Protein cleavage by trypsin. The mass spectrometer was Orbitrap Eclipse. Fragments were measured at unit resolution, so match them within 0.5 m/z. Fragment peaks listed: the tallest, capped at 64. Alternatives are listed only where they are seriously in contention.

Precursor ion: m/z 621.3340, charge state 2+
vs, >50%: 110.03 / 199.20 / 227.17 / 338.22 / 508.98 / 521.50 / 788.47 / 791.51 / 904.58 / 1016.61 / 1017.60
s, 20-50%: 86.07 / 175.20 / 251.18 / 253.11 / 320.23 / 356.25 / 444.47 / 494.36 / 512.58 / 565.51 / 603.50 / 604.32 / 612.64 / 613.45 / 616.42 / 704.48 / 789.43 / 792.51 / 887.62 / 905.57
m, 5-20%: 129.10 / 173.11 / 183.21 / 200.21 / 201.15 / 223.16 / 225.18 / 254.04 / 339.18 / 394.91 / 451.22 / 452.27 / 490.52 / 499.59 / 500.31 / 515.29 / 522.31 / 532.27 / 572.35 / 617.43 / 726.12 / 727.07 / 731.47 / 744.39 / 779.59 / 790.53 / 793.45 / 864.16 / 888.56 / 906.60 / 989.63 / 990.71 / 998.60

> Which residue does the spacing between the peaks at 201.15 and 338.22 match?
A difference of 137.07 is observed; it matches histidine (H), residue mass 137.06.

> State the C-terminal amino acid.
Arginine, R.

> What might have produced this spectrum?
SLHLSTASNVGR (confident, 99%)

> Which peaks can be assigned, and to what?
m/z 791.51: y8+
m/z 521.50: y10++
m/z 338.22: b3+
m/z 904.58: y9+
m/z 110.03: immonium H
m/z 86.07: immonium L/I
m/z 792.51: y8+ iso1
m/z 905.57: y9+ iso1
m/z 175.20: y1+
m/z 612.64: precursor-H2O++
m/z 603.50: y6+
m/z 320.23: b3-H2O+
m/z 704.48: y7+
m/z 515.29: y5-NH3+
m/z 532.27: y5+
m/z 451.22: b4+
m/z 201.15: b2+
m/z 183.21: b2-H2O+
m/z 173.11: a2+
m/z 779.59: b8-H2O+

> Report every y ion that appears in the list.
y1, y5, y6, y7, y8, y9 and y10.